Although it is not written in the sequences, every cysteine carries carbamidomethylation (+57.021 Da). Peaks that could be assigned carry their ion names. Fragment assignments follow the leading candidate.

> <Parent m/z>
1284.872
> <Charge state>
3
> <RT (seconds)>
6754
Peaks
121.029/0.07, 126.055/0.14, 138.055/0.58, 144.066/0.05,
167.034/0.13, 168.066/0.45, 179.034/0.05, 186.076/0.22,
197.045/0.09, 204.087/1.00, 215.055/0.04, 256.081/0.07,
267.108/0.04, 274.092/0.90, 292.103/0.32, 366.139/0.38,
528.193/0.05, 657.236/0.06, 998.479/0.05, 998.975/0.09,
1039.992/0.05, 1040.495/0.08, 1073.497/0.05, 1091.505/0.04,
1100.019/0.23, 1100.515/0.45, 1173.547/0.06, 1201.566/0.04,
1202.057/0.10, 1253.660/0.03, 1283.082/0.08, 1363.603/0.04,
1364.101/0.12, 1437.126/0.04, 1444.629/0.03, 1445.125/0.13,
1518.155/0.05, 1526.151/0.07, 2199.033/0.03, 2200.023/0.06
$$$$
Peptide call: no peptide assigned
Precursor neutral mass: 3851.594 Da

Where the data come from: Sample species: Homo sapiens. Experimental condition: material: brain tissue; clinical group: idiopathic Parkinson's disease. The protein sample was treated with trypsin for digestion. Instrument: Q Exactive HF; fragmentation: HCD.